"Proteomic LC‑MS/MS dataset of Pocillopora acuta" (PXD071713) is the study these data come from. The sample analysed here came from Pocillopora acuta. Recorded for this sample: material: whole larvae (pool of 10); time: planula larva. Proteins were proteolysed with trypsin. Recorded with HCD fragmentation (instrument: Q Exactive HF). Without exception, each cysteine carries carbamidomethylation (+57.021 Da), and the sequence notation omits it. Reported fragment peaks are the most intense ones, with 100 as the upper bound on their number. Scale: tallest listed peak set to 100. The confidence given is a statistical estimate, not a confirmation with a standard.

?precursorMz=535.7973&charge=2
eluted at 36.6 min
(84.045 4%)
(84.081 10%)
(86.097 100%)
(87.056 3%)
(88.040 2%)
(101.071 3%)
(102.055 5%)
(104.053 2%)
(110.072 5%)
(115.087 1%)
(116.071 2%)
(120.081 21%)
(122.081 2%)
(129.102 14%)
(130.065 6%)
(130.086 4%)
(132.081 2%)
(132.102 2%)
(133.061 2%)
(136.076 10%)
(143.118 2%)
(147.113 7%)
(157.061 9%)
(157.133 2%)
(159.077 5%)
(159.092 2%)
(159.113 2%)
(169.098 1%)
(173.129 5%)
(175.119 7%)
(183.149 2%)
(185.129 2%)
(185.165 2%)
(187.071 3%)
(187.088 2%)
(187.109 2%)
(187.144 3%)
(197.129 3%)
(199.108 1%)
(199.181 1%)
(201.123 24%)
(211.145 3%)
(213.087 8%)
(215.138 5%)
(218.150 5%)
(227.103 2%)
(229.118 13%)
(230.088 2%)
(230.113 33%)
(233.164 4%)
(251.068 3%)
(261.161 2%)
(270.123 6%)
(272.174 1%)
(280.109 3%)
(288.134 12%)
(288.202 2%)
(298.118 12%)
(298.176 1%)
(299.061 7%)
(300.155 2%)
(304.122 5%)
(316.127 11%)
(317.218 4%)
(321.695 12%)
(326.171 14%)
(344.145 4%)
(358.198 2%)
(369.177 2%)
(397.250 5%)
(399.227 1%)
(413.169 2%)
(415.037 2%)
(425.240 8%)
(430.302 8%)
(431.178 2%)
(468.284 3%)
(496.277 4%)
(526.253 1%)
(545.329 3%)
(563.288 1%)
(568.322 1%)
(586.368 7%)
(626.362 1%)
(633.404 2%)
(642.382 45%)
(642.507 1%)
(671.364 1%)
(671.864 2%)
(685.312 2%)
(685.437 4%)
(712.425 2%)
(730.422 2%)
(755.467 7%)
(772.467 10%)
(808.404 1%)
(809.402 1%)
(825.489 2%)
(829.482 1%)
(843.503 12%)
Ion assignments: 84.045: E-H2O immonium | 84.081: K-NH3 immonium | 86.097: L/I immonium | 88.040: D immonium | 102.055: a1 | 129.102: y1-H2O | 130.086: y1-NH3 | 147.113: y1 | 159.092: W immonium | 183.149: int IP-CO | 201.123: y2-NH3 | 211.145: int IP | 213.087: int PD | 218.150: y2 | 288.134: a2 | 298.118: b2-H2O | 316.127: b2 | 317.218: y3 | 321.695: y6^2+ | 326.171: int IPD | 399.227: int DLVA | 425.240: int PDLV | 430.302: y4 | 496.277: int PDLVA | 545.329: y5 | 642.382: y6 | 755.467: y7
Peptide call: EWIPDLVAK
Reliability: confident
Elemental formula: C51H79N11O14
Precursor mass error: -0.7 ppm
Explained intensity: 54%
Bonds covered: 7 of 8
Residues whose order the peaks leave open: E1-W2
Looks chimeric with: DLASVNALLR (2+, m/z 536.31): 175.119: y1 | 229.118: b2 | 288.202: y2 | 300.155: b3 | 586.368: y5 | 685.437: y6 | 772.467: y7 | 843.503: y8